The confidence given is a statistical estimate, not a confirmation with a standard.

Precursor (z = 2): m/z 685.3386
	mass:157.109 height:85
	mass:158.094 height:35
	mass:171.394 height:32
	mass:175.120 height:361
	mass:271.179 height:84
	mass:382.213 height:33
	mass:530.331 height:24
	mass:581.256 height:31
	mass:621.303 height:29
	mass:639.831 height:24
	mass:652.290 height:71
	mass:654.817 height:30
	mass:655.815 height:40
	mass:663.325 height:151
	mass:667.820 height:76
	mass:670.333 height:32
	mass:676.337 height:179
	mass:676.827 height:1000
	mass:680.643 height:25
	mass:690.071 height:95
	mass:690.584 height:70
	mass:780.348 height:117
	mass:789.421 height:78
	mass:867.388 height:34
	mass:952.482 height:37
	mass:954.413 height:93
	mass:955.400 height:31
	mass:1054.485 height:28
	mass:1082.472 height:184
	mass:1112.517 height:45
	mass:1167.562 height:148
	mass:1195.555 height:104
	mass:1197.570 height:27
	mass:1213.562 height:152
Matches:
1) RTC[Carbamidomethyl]YAQSSQIR (0.99)
Chemical formula: C55H92N20O19S
Calculated monoisotopic mass: 1368.6568 Da
Explained intensity: 79%
Bonds covered: 10 of 10
Neutral mass: 1368.663 Da
Order not fixed by the main ion series: none
Matched peaks: y1 at 175.120 | y7 at 789.421 | y8 at 952.482 | y9 at 1112.517 | y10 at 1213.562 | b4 at 581.256 | b5 at 652.290 | b6 at 780.348 | b7 at 867.388 | b8 at 954.413 | b9 at 1082.472 | b10 at 1195.555 | y1-H2O at 157.109 | y1-NH3 at 158.094 | y2-NH3 at 271.179 | a10 at 1167.562 | p-H2O++ at 676.337 | p-NH3++ at 676.827

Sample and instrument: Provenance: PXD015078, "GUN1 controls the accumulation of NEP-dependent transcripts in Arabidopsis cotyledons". The specimen is from Arabidopsis thaliana. Sample conditions: strain: Col-0; genotype: wild type; material: seedlings (cotyledons); treatment: lincomycin; time: 6 days after sowing; extract: soluble protein fraction. Protease: trypsin. The measurements were made on Q Exactive.